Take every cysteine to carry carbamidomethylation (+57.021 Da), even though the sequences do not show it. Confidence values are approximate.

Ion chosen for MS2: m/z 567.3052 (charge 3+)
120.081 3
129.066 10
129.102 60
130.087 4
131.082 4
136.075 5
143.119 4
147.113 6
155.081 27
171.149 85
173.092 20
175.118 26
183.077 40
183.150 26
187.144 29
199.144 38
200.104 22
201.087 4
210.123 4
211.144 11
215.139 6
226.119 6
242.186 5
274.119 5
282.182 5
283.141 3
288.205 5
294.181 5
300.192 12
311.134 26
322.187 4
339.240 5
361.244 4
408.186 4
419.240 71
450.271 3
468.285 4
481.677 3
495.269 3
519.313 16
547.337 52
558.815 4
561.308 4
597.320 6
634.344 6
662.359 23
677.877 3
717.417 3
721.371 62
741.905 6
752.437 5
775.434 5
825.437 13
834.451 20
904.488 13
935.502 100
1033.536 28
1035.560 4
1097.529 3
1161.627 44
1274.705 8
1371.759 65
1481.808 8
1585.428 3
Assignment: EAQPLKEELDKPFR
P(correct): 0.99
Formula: C76H122N20O24 | Calculated monoisotopic mass: 1698.8941 Da | Precursor error: -0.2 ppm | Explained intensity: 49% | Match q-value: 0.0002 | Precursor neutral mass: 1698.894 Da | Peptide ends: one end was not made by the enzyme
Assigned peaks: 120.081 imm(F); 173.092 a2; 175.118 y1; 183.077 b2-18; 183.150 internal-PL-28; 200.104 internal-AQ; 201.087 b2; 210.123 y3^2; 211.144 internal-PL; 226.119 internal-QP; 242.186 internal-LK; 311.134 b3-18; 322.187 y2; 339.240 internal-PLK; 408.186 b4-18; 419.240 y3; 547.337 y4; 561.308 p-18^3; 597.320 internal-PLKEE; 662.359 y5; 677.877 y11-17^2; 741.905 y12-17^2; 775.434 y6; 904.488 y7; 1033.536 y8; 1161.627 y9; 1274.705 y10; 1371.759 y11; 1481.808 y12-18

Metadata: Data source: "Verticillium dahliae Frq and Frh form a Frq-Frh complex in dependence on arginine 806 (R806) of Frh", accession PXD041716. The sample material stems from Verticillium dahliae JR2. Recorded for this sample: strain: JR2; material: mycelium; medium: simulated xylem medium; time: 2 days; extract: GFP pull-down eluate. Digestion protease: trypsin. The data come from Q Exactive HF. The software merged each recognised isotope cluster into one peak at charge 1.